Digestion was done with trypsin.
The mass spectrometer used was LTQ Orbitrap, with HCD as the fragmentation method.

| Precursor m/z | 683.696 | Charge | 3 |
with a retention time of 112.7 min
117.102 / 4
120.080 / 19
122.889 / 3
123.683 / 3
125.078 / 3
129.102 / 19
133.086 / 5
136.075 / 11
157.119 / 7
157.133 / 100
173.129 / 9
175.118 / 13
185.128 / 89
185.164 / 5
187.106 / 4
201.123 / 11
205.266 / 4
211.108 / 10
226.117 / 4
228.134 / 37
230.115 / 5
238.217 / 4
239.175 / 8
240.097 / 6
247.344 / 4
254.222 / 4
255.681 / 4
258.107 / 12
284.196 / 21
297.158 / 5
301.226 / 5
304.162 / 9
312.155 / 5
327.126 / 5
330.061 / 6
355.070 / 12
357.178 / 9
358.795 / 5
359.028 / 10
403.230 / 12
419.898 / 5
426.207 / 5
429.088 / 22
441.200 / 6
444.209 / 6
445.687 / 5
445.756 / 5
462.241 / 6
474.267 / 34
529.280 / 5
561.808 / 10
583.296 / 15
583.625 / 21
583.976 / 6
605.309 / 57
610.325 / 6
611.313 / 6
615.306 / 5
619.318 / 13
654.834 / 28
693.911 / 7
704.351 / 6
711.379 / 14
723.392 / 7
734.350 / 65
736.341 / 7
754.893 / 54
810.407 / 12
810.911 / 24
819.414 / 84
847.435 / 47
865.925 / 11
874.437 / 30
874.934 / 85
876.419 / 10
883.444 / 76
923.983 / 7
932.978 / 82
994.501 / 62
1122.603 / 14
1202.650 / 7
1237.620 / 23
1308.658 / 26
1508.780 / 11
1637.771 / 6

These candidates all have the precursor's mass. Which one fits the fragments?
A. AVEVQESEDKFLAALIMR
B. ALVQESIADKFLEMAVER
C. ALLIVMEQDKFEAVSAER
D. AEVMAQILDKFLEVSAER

B

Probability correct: 99%
Fragment annotation: Imm-F at 120.080, a2 at 157.133, int SI-CO at 173.129, y1 at 175.118, b2 at 185.128, int SI at 201.123, int VQ at 228.134, int QE-CO at 230.115, int QE-H2O at 240.097, int QE at 258.107, b3 at 284.196, y2 at 304.162, int VQE at 357.178, y3 at 403.230, int VQES at 444.209, y4 at 474.267, y9++ at 561.808, y5 at 605.309, b6-H2O at 610.325, b6-NH3 at 611.313, y10++ at 619.318, y11++ at 654.834, y12++ at 711.379, y6 at 734.350, y13++ at 754.893, y14-H2O++ at 810.407, y14-NH3++ at 810.911, y14++ at 819.414, y7 at 847.435, y15-H2O++ at 874.437, y15-NH3++ at 874.934, y15++ at 883.444, y16-H2O++ at 923.983, y16++ at 932.978, y8 at 994.501, y9 at 1122.603, b11 at 1202.650, y10 at 1237.620, y11 at 1308.658, y13 at 1508.780